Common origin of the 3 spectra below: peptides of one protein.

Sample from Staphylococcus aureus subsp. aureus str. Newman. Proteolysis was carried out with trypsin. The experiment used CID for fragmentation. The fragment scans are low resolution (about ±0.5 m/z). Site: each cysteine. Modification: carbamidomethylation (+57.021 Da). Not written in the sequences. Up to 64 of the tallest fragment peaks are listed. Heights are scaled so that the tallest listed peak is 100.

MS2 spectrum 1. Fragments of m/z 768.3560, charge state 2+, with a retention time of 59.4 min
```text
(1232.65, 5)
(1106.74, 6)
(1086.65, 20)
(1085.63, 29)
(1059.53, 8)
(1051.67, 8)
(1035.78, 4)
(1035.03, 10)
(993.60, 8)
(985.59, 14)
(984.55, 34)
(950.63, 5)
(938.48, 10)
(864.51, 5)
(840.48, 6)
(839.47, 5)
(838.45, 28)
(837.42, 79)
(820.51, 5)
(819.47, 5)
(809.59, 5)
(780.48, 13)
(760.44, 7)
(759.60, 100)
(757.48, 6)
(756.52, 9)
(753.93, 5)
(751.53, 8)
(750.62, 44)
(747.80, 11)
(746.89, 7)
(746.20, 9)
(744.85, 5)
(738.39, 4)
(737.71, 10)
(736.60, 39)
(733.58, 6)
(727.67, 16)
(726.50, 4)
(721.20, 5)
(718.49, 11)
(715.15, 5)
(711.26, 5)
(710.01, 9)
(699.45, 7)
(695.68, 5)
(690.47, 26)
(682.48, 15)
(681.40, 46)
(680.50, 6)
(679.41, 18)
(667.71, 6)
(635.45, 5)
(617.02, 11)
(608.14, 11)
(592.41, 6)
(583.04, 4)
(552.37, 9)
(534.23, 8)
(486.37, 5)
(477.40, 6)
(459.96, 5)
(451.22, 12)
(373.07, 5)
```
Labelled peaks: y4 = 477.40, y5 = 592.41, y6 = 679.41, y7 = 780.48, y8 = 837.42, y9 = 984.55, y10 = 1085.63, y11 = 1232.65, y11++ = 617.02, y12++ = 690.47, b4 = 451.22, b5 = 552.37, b6 = 699.45, b7 = 756.52, b10 = 1059.53, y8-H2O = 819.47, y13-H2O++ = 710.01, b5-H2O = 534.23, b6-H2O = 681.40, b7-H2O = 738.39, precursor-H2O++ = 759.60, y6 iso1 = 680.50, b6-H2O iso1 = 682.48, b7 iso1 = 757.48, y8 iso1 = 838.45, y9 iso1 = 985.59, y10 iso1 = 1086.65
Ranking:
1. VGFM(+15.99)TFGTSDQTTK 0.99

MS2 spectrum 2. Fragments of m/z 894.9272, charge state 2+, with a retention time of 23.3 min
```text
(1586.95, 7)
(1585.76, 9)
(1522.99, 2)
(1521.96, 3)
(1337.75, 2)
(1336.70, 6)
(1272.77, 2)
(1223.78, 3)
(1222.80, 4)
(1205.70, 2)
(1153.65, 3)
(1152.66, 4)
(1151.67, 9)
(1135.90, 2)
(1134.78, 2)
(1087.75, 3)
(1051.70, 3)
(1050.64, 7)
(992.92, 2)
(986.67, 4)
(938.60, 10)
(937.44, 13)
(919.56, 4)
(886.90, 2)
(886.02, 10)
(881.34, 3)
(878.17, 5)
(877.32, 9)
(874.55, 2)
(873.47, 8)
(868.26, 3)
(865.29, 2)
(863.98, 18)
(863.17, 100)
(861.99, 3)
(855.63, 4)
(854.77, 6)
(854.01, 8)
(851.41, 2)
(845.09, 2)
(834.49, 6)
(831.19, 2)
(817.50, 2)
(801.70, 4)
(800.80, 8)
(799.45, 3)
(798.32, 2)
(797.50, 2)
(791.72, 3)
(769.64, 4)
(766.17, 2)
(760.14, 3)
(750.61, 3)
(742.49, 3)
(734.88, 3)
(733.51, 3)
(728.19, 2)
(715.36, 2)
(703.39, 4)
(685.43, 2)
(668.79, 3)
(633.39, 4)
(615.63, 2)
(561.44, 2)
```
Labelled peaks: y5 = 561.44, y7 = 733.51, y9 = 937.44, y10 = 1050.64, y11 = 1151.67, y12 = 1222.80, y13 = 1336.70, y14++ = 750.61, b15 = 1585.76, y9-H2O = 919.56, b8-H2O = 834.49, precursor-H2O++ = 886.02, y10 iso1 = 1051.70, y11 iso1 = 1152.66, y12 iso1 = 1223.78, y13 iso1 = 1337.75, b15 iso1 = 1586.95
Ranking:
1. STTYNATIGM(+15.99)ATNKDGK 0.99

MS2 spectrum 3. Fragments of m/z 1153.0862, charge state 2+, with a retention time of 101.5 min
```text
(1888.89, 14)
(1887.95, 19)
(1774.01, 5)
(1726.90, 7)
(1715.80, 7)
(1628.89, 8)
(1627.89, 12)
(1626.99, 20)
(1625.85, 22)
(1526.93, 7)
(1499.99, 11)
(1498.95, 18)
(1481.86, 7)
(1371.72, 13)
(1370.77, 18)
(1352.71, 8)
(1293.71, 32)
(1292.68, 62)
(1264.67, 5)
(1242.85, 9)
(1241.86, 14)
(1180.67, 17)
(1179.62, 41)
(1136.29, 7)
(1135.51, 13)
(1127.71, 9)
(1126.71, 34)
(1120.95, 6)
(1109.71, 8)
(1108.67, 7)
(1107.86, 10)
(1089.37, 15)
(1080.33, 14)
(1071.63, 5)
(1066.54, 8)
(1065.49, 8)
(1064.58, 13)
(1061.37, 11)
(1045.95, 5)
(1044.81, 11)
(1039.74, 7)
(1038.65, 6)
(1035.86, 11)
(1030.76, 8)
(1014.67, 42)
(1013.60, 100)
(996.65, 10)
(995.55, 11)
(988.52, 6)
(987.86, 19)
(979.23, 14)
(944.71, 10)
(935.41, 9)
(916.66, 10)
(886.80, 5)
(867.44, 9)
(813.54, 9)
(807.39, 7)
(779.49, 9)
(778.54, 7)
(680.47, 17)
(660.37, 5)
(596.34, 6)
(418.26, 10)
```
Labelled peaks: y4 = 418.26, y6 = 680.47, y7 = 779.49, y8 = 916.66, y9 = 1013.60, y10 = 1126.71, y11 = 1241.86, y12 = 1370.77, y13 = 1498.95, y14 = 1627.89, y15 = 1726.90, y18++ = 1061.37, b7 = 807.39, b8 = 935.41, b9 = 1064.58, b10 = 1179.62, b11 = 1292.68, b13 = 1526.93, b14 = 1625.85, b14++ = 813.54, b16 = 1887.95, b18++ = 1044.81, b19++ = 1080.33, y9-H2O = 995.55, y10-NH3 = 1109.71, y12-H2O = 1352.71, y13-NH3 = 1481.86, b6-H2O = 660.37, a11 = 1264.67, y17++ or b17++ = 987.86, y9 iso1 = 1014.67, b9 iso1 = 1065.49, y10 iso1 = 1127.71, b10 iso1 = 1180.67, y11 iso1 = 1242.85, b11 iso1 = 1293.71, y13 iso1 = 1499.99, b14 iso1 = 1626.99, y14 iso1 = 1628.89, b16 iso1 = 1888.89
Ranking:
1. IAFSCVEKEDIPHVFDSIAK 0.99

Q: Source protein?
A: Aspartate transaminase (NWMN_1871, A0A0H3K9C1).

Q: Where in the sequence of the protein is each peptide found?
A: STTYNATIGMATNKDGK (45-61), VGFMTFGTSDQTTK (278-291), IAFSCVEKEDIPHVFDSIAK (403-422).

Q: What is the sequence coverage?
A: Coverage: 51 of 428 residues, 12%.